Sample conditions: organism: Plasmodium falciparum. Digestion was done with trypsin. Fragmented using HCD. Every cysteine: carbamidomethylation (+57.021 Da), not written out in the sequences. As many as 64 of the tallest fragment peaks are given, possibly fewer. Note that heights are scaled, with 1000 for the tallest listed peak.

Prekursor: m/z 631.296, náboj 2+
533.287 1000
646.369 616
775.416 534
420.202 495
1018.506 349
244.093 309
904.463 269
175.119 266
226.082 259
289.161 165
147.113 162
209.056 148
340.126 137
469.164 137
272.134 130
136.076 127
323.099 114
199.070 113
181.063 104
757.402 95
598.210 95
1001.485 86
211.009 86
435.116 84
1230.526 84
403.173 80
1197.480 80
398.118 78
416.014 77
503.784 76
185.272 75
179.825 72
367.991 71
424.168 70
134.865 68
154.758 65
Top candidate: ENNEEIIMNR
Certainty: confident
Other contenders: none close
Molecular formula: C50H84N16O20S
Calculated monoisotopic mass: 1260.5769 Da
Share of listed intensity explained: 74%
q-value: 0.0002
Residues whose order the peaks leave open: E1-N2
What each peak is: 175.119 -> y1, 226.082 -> b2-H2O, 244.093 -> b2, 272.134 -> y2-NH3, 289.161 -> y2, 340.126 -> b3-H2O, 403.173 -> y3-NH3, 420.202 -> y3, 469.164 -> b4-H2O, 533.287 -> y4, 598.210 -> b5-H2O, 646.369 -> y5, 757.402 -> y6-H2O, 775.416 -> y6, 904.463 -> y7, 1001.485 -> y8-NH3, 1018.506 -> y8